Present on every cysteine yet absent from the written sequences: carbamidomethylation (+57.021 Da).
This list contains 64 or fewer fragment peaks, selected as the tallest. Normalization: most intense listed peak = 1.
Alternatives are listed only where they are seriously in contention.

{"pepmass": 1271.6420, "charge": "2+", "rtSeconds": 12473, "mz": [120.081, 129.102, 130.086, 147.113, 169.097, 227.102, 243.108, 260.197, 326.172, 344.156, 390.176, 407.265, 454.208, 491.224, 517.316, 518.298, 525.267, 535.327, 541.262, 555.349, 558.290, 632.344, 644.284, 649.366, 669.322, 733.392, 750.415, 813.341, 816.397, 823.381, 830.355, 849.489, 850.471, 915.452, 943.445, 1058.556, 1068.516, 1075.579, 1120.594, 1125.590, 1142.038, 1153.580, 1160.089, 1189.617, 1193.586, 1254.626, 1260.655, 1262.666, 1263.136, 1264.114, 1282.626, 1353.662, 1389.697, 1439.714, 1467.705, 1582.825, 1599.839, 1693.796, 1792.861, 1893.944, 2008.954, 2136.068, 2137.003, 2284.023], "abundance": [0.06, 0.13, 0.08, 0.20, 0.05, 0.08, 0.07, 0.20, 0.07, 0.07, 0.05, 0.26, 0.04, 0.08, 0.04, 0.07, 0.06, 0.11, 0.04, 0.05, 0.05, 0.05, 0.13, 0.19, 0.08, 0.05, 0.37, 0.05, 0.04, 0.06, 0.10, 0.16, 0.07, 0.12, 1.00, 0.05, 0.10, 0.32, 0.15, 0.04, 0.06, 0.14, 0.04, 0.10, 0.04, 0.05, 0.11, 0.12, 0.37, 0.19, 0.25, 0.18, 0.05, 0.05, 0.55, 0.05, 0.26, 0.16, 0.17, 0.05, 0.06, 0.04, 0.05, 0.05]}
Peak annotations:
- immonium F, 120.081
- y1-H2O, 129.102
- y1-NH3, 130.086
- y1, 147.113
- int PE, 227.102
- int NQ, 243.108
- y2, 260.197
- int PEV, 326.172
- int TNQ, 344.156
- int NQF, 390.176
- y3, 407.265
- int TNQF, 491.224
- y4-H2O, 517.316
- y4-NH3, 518.298
- int PLEAN, 525.267
- y4, 535.327
- int PEVTN, 541.262
- y5-NH3, 632.344
- b5, 644.284
- y5, 649.366
- int PEVTNQ, 669.322
- y6-NH3, 733.392
- y6, 750.415
- b6-NH3, 813.341
- b6, 830.355
- y7, 849.489
- a7, 915.452
- b7, 943.445
- y9-NH3, 1058.556
- b18^2+, 1068.516
- y9, 1075.579
- y19^2+, 1120.594
- a9, 1125.590
- b19^2+, 1142.038
- b9, 1153.580
- y10, 1189.617
- a10, 1254.626
- y11, 1260.655
- precursor-NH3^2+, 1263.136
- b10, 1282.626
- b11, 1353.662
- y12, 1389.697
- a12, 1439.714
- b12, 1467.705
- y14-NH3, 1582.825
- y14, 1599.839
- b14, 1693.796
- b15, 1792.861
Best hit: (ac)-MEGQRWLPLEANPEVTNQFLK
Confidence: near certain
PTMs: acetylation on the N-terminus | Monoisotopic mass: 2541.2686 Da | Intensity explained: 88% | Cleavages seen: 15 of 20 | Taxon: Homo sapiens | Measured neutral mass: 2541.269 Da

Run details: Sample source (organism): Homo sapiens. Sample conditions: method: Q Exactive, LC-MS/MS. enzyme=trypsin. Spectra were acquired by HCD fragmentation.